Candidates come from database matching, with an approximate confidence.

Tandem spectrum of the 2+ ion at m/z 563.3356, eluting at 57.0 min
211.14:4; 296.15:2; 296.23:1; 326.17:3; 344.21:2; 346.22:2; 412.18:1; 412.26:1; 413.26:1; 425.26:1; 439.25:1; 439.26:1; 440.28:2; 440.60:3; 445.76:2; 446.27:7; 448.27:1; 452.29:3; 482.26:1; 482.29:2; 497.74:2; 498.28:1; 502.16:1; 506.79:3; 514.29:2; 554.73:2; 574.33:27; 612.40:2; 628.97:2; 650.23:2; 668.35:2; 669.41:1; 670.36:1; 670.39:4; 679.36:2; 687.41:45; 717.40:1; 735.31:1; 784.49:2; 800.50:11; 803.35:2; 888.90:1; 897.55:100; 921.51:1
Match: LDPIIQTGIR
Reliability: very high, 99%
Alternatives: none close
Elemental formula: C50H88N14O15
Precursor error: +1.1 ppm
Matched intensity: 80%
Backbone bonds with an ion: 6 of 9
Residues whose order the peaks leave open: T7-R10
What each peak is:
446.27 → y4
574.33 → y5 +Q
687.41 → y6 +I
344.21 → y6++
800.50 → y7 +I
897.55 → y8 +P
506.79 → y9++ +D
326.17 → b3 +LDP
439.25 → b4 +I
669.41 → y6-H2O
670.39 → y6-NH3
440.28 → y8-H2O++
498.28 → y9-NH3++
452.29 → PIIQ internal

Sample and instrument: Species: Flavobacterium johnsoniae. Recorded for this sample: medium: CYE medium. Cleavage enzyme: trypsin. Instrument of acquisition: timsTOF Pro.